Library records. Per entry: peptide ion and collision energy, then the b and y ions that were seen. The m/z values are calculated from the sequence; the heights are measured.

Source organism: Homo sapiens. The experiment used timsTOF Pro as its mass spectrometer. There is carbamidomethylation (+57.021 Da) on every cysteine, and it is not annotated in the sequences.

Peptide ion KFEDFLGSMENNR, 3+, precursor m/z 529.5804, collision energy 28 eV
mass=276.171, height=80 <b2>
mass=403.205, height=61 <y3>
mass=405.213, height=46 <b3>
mass=520.240, height=28 <b4>
mass=532.247, height=60 <y4>
mass=663.288, height=65 <y5>
mass=667.309, height=86 <b5>
mass=750.320, height=85 <y6>
mass=780.393, height=50 <b6>
mass=807.341, height=100 <y7>
mass=837.414, height=33 <b7>
mass=920.425, height=75 <y8>
mass=924.446, height=39 <b8>

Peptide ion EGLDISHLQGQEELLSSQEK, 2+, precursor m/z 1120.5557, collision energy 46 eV
mass=415.182, height=60 <b4>
mass=491.246, height=60 <y4>
mass=578.278, height=81 <y5>
mass=752.357, height=100 <b7>
mass=993.500, height=90 <b9>

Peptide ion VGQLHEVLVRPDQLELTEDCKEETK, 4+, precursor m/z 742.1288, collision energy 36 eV
mass=248.160, height=71 <y2>
mass=397.689, height=70 <y6++>
mass=570.248, height=100 <y9++>
mass=626.790, height=48 <y10++>
mass=634.341, height=46 <y5>
mass=664.341, height=61 <b6>
mass=672.375, height=68 <b12++>
mass=736.404, height=68 <b13++>
mass=763.410, height=55 <b7>
mass=792.946, height=75 <b14++>
mass=794.371, height=49 <y6>
mass=857.468, height=6 <b15++>
mass=876.494, height=29 <b8>
mass=909.398, height=53 <y7>
mass=914.010, height=54 <b16++>
mass=964.534, height=49 <b17++>
mass=1038.441, height=26 <y8>
mass=1086.568, height=45 <b19++>
mass=1139.489, height=26 <y9>

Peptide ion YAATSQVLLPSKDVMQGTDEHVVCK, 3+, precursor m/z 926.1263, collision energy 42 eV
mass=307.143, height=39 <y2>
mass=407.193, height=40 <b4>
mass=505.280, height=36 <y4>
mass=522.743, height=70 <y9++>
mass=586.772, height=41 <y10++>
mass=622.283, height=10 <b6>
mass=652.292, height=43 <y11++>
mass=721.352, height=63 <b7>
mass=771.382, height=15 <y6>
mass=802.921, height=31 <b15++>
mass=834.436, height=32 <b8>
mass=866.903, height=30 <y15++>
mass=915.430, height=100 <y16++>
mass=947.520, height=37 <b9>
mass=971.972, height=45 <y17++>
mass=987.456, height=5 <y8>
mass=1028.514, height=52 <y18++>
mass=1044.478, height=47 <y9>
mass=1078.048, height=32 <y19++>
mass=1142.077, height=36 <y20++>
mass=1172.536, height=17 <y10>
mass=1185.593, height=26 <y21++>
mass=1186.084, height=11 <b22++>
mass=1236.117, height=28 <y22++>